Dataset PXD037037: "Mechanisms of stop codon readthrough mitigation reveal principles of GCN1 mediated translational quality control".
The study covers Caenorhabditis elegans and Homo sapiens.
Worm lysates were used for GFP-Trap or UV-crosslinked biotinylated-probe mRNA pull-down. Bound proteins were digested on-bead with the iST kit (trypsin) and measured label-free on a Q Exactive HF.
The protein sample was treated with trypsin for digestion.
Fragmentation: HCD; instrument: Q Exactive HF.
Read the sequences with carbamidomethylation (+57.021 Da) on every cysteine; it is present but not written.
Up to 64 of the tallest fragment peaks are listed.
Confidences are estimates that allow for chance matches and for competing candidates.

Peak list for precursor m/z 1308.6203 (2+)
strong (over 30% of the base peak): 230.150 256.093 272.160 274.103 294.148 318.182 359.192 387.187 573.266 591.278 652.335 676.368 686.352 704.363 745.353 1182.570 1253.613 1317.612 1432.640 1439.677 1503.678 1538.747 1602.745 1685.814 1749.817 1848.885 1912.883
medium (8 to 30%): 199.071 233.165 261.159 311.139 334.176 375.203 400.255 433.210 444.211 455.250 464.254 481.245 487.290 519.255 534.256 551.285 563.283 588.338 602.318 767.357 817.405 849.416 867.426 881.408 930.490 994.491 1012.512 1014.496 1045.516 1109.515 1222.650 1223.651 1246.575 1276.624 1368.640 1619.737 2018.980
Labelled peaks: y2 = 294.148, y4 = 464.254, y5 = 551.285, y6 = 652.335, y7 = 767.357, y8 = 881.408, y9 = 994.491, y10 = 1109.515, y11 = 1246.575, y12 = 1317.612, y13 = 1432.640, y14 = 1503.678, y15 = 1602.745, y16 = 1749.817, y17 = 1912.883, b3 = 274.103, b4 = 387.187, b5 = 534.256, b6 = 591.278, b7 = 704.363, b8 = 867.426, b9 = 1014.496, y2-CH4SO = 230.150, y4-CH4SO = 400.255, y5-CH4SO = 487.290, y6-CH4SO = 588.338, y8-CH4SO = 817.405, y9-CH4SO = 930.490, y10-CH4SO = 1045.516, y11-CH4SO = 1182.570, y12-CH4SO = 1253.613, y13-CH4SO = 1368.640, y14-CH4SO = 1439.677, y15-CH4SO = 1538.747, y16-CH4SO = 1685.814, y17-CH4SO = 1848.885, y19-CH4SO = 2018.980, b2-H2O = 199.071, b3-H2O = 256.093, b6-H2O = 573.266, b7-H2O = 686.352, b8-H2O = 849.416, b14-H2O^2 = 745.353, a4 = 359.192, a6 = 563.283, a7 = 676.368, p-CH4SO^2 = 1276.624, int. LF-CO = 233.165, int. LF = 261.159, int. TGL = 272.160, int. YF = 311.139, int. GLF = 318.182, int. GIY = 334.176, int. GLFG = 375.203, int. FVAD = 433.210, int. LNDT = 444.211, int. FGIY = 481.245
Possible identities:
1. DTGLFGIYFVADAHDLNDTSGIM(ox)K: 99%
Modifications: oxidation on M23
Precursor error: +1.8 ppm
Share of listed intensity explained: 94%
Protein match: Cytochrome b-c1 complex subunit 1, mitochondrial (ucr-1, P98080)
Position in protein: 338-361
Order taken from the database: D1-G3, G21-I22, M23-K24